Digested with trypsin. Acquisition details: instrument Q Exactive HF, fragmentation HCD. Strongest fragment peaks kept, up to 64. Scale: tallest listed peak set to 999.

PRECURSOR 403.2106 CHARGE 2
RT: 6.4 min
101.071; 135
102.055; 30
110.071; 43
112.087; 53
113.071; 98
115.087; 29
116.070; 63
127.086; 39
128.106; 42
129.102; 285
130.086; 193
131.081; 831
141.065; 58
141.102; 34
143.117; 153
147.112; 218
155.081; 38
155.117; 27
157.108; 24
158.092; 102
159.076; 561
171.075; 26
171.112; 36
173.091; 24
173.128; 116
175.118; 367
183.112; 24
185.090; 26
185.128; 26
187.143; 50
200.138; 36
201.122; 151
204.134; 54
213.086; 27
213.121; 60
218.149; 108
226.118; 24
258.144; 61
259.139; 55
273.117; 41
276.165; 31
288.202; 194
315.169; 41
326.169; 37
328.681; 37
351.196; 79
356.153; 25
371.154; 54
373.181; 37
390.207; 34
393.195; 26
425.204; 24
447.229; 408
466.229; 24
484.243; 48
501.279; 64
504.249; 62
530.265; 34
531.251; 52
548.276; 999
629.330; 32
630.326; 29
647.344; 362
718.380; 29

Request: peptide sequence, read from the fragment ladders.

Precursor (2+) at m/z 403.2106: neutral mass 804.407 Da.

y series | from C-terminus | start H2O + H+ (19.018):
y1 175.118: +156.100 = R
y2 276.165: +101.047 = T
y3 390.207: +114.042 = N
y4 447.229: +57.022 = G
y5 548.276: +101.047 = T
y6 647.344: +99.068 = V
y7 718.380: +71.036 = A
Spacing between the final y ion and MH+: 87.03 = S

Reading from the N-terminal end, the b series starts at a proton (1.007):
b2 159.076: +158.069 = a mass that would fit A + S, or G + T
b3 258.144: +99.068 = V

Match = SAVTGNTR, mass (calc.) = 804.409 Da.

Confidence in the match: 99%
Matched peaks:
R-NH3 immonium 112.09
a2 131.08
b2-H2O 141.07
internal AV-CO 143.12
y1-H2O 157.11
y1-NH3 158.09
b2 159.08
internal AV 171.11
internal VT-CO 173.13
y1 175.12
internal VT-H2O 183.11
internal VT 201.12
b3 258.14
y2-NH3 259.14
internal TGN 273.12
y2 276.17
y6-H2O++ 315.17
y3-NH3 373.18
y3 390.21
y4 447.23
y5-NH3 531.25
y5 548.28
y6-H2O 629.33
y6 647.34
y7 718.38